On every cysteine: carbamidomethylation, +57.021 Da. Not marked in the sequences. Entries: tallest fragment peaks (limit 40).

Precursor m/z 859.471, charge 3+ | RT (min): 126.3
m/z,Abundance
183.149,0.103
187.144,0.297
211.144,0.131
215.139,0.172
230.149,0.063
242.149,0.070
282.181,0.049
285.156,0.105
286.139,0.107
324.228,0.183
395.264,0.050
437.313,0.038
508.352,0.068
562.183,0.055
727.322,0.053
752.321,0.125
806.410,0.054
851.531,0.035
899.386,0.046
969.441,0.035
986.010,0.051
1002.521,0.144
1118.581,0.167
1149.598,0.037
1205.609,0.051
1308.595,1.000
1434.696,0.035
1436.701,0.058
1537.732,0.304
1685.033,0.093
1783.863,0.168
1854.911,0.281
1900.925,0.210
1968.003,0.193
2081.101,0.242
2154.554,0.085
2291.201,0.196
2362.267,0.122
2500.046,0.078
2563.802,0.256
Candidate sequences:
1. TLAPLLLAFVTKPNGALESCSFAR, probable, 90%
Modifications: only the fixed ones
Formula: C117H190N30O33S
Calculated monoisotopic mass: 2575.3832 Da
Intensity explained: 69%
Bond coverage: 11 of 23
Taxon: Rattus norvegicus
Residues the ladder does not order: T1-L2, P4-L5, F9-V10, P13-A16, L17-E18, S19-R24
Fragment annotation:
183.149,internal PL-CO
187.144,a2
211.144,internal PL
215.139,b2
230.149,internal TK
242.149,internal GAL
282.181,internal LAP
324.228,internal PLL
395.264,internal LAPL
437.313,internal PLLL
508.352,internal PLLLA
727.322,y6
969.441,y8
1308.595,y12
1436.701,y13
1537.732,y14
1783.863,y16
1854.911,y17
1968.003,y18
2081.101,y19
2291.201,y21
2362.267,y22

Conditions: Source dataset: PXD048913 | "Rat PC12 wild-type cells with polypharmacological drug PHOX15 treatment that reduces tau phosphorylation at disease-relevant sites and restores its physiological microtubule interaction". Source species: Rattus norvegicus. Peptides were produced with trypsin as the protease. The experiment used Q Exactive as its mass spectrometer.